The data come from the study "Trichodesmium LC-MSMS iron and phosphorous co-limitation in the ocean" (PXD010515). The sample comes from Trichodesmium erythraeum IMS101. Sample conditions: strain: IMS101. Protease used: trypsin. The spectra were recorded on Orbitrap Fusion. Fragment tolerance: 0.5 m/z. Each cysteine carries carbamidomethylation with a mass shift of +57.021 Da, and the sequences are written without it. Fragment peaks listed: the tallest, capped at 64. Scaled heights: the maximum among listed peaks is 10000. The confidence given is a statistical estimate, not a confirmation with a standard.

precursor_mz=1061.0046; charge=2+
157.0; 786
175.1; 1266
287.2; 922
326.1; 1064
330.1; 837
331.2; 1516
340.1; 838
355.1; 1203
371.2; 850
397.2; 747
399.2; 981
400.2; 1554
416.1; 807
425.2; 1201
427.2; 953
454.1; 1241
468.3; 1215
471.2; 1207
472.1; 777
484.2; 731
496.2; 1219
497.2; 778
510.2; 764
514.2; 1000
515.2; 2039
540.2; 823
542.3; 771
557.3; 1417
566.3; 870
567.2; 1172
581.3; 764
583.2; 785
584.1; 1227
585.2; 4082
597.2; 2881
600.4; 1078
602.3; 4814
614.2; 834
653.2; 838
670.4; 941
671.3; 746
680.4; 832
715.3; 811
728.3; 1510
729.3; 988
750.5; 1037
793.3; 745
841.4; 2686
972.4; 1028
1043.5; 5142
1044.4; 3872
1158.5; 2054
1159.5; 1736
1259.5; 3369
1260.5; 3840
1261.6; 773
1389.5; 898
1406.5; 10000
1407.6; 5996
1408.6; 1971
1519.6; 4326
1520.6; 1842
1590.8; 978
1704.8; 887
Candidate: SDLTNAIFTDAMLMSSTFR (0.99)
Molecular formula: C91H145N23O31S2; Precursor error: +1.3 ppm; Intensity explained: 59%; Protein: Pentapeptide repeat (Tery_2129, Q113G1); Residues: 103-121; Species: Trichodesmium erythraeum
Ions assigned: 157.0 -> y_1-H2O; 175.1 -> y_1; 399.2 -> b_4-H2O; 510.2 -> y_4; 514.2 -> b_5-NH3; 585.2 -> b_6-NH3; 597.2 -> y_5; 602.3 -> b_6; 715.3 -> b_7; 728.3 -> y_6; 841.4 -> y_7; 972.4 -> y_8; 1043.5 -> y_9; 1044.4 -> y_9 13C; 1158.5 -> y_10; 1159.5 -> y_10 13C; 1259.5 -> y_11; 1389.5 -> y_12-NH3; 1406.5 -> y_12; 1407.6 -> y_12 13C; 1519.6 -> y_13; 1520.6 -> y_13 13C; 1590.8 -> y_14; 1704.8 -> y_15